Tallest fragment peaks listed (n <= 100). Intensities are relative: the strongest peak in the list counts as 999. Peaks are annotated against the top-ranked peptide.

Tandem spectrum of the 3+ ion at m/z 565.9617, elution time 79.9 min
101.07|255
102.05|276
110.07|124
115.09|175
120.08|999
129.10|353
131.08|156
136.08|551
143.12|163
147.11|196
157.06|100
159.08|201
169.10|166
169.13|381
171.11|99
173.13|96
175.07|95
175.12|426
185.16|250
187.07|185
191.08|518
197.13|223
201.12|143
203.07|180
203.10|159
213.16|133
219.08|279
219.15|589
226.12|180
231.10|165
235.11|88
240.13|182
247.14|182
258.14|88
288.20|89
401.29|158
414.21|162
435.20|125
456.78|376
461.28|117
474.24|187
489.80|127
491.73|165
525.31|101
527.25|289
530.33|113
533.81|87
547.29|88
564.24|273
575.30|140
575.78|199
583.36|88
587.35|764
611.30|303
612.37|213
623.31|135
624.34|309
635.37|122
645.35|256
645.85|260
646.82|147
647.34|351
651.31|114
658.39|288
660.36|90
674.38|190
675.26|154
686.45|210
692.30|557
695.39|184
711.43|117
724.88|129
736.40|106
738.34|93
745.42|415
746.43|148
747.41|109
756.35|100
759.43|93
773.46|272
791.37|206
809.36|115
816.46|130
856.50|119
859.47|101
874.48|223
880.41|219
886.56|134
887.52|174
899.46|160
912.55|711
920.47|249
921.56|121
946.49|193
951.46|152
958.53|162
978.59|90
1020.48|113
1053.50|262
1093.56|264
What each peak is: 102.05 E immonium; 110.07 H immonium; 175.07 a2; 175.12 y1; 203.07 b2; 288.20 y2; 401.29 y3; 530.33 y4; 587.35 y5; 658.39 y6; 738.34 b7; 745.42 y7; 747.41 y15 2+; 791.37 b8-H2O; 816.46 y8; 880.41 b9; 951.46 b10; 958.53 y10; 1020.48 b11-H2O
ID: SDIGDHLAAASAGEIIR
ID confidence: 0.99
Modified residues: none | Precursor error: +2.7 ppm | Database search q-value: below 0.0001 | Measured neutral mass: 1694.863 Da | Order not fixed by the main ion series: S1-D2, I3-L7
Probable second peptide in the scan: RGAEPLAQSLVALDEK [z=3] - 147.11 y1; 414.21 b4; 575.30 y5; 624.34 b6; 874.48 y8

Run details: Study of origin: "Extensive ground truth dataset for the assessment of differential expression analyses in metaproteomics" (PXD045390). Protein cleavage by trypsin. Which instrument and fragmentation? Orbitrap Exploris 480 and HCD.